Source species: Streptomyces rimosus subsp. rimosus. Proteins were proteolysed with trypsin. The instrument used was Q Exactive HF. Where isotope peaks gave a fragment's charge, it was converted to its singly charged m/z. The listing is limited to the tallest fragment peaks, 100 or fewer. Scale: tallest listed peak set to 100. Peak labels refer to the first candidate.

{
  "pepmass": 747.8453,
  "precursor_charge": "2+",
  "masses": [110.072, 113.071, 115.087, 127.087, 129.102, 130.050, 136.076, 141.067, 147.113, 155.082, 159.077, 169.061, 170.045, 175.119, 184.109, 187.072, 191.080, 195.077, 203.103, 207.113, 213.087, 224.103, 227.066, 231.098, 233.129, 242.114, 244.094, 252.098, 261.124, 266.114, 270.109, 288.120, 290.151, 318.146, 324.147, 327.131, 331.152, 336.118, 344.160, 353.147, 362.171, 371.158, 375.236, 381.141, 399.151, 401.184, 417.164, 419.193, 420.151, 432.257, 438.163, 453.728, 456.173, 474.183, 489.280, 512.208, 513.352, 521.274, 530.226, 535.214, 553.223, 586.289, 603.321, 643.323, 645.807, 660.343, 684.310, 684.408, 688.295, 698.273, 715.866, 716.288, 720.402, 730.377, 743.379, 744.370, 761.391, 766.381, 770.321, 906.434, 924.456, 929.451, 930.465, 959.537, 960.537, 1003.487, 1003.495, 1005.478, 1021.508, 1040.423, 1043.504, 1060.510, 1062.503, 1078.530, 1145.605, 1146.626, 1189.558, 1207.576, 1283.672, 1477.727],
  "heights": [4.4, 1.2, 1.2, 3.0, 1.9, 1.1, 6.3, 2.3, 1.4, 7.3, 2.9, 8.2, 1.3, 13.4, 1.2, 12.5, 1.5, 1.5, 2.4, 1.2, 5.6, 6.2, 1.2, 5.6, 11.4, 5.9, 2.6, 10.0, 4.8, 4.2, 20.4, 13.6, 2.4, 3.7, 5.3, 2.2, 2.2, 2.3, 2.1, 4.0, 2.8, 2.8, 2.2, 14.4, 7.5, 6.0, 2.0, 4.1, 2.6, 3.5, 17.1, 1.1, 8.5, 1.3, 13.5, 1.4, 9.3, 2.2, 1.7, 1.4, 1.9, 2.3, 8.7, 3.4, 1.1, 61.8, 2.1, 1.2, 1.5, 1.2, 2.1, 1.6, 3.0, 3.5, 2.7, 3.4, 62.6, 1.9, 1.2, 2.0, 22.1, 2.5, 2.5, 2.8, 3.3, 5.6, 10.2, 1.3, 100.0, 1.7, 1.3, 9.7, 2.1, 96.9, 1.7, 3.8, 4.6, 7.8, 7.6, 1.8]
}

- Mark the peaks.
  - y(10), 1021.508
- y(11), 1078.530
- y(8), 761.391
- y(7), 660.343
- y(9), 924.456
- b(3)-H2O, 270.109
- b(3), 288.120
- y(5), 489.280
- y(1), 175.119
- b(2), 187.072
- int(PY-CO), 233.129
- y(10)-H2O, 1003.495
- y(11)-H2O, 1060.510
- y(6), 603.321
- b(5)-H2O, 456.173
- b(2)-H2O, 169.061
- y(12), 1207.576
- b(4)-H2O, 399.151
- int(GP), 155.082
- imm. Y, 136.076
- int(TE), 231.098
- int(TE-H2O), 213.087
- int(PY), 261.124
- y(12)-H2O, 1189.558
- int(GPYT), 419.193
- int(GPY), 318.146
- y(4), 432.257
- y(8)-NH3, 744.370
- y(7)-NH3, 643.323
- int(GP-CO), 127.087
- a(2), 159.077
- int(PYT), 362.171
- y(8)-H2O, 743.379
- int(TE-CO), 203.103
- y(3), 375.236
- int(PYT-H2O), 344.160
- b(4), 417.164
- b(6)-H2O, 553.223
- b(7)-H2O, 716.288
- b(5), 474.183
- y(9)-H2O++, 453.728
- y(13)-H2O++, 645.807

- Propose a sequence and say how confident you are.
  EGTEGPYTGNGGSLR (prob. 99%)

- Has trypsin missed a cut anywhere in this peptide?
  None present.

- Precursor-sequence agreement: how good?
  Taking 747.8446 as the calculated m/z, the error equals +0.9 ppm.

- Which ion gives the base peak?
  For m/z 1021.508, the assignment is y(10): the last 10 residues (PYTGNGGSLR), charge 1+.